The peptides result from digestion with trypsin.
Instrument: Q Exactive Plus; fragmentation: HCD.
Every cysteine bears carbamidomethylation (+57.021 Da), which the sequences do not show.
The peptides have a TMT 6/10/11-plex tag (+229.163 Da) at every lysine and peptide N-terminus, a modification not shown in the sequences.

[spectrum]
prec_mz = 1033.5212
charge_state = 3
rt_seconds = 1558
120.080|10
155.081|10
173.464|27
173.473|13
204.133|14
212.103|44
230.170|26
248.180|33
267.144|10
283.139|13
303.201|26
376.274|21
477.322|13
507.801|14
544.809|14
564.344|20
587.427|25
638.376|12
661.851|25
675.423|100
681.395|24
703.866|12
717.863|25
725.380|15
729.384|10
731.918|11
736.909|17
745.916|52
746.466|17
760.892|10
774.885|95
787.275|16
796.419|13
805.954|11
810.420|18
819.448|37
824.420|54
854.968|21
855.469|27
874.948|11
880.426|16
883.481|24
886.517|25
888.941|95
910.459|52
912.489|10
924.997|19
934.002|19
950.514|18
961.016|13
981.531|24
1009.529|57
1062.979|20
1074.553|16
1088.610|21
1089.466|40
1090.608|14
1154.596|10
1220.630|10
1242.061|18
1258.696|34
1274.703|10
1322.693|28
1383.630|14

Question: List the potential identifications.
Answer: KEWGEWCNVEPAGFGM(+15.99)APTTK
Assignment confidence: 99%

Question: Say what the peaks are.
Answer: 120.08 (immonium F); 230.17 (tag ion); 376.27 (y1); 477.32 (y2); 544.81 (b5++); 587.43 (b1); 661.85 (y11++); 675.42 (y4); 717.86 (b7++); 746.47 (y5); 774.89 (b8++); 824.42 (b9++); 880.43 (b10-NH3++); 886.52 (y7-CH4SO); 888.94 (b10++); 950.51 (y7); 1088.61 (b5); 1090.61 (y9-CH4SO); 1154.60 (y9); 1258.70 (y11-CH4SO); 1322.69 (y11)

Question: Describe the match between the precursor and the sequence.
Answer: Referenced to the computed m/z of 1033.5276, the error is -6.2 ppm.

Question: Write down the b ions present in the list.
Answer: b1, b5, b7, b8, b9 and b10.

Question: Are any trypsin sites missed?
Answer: 1, located after K1.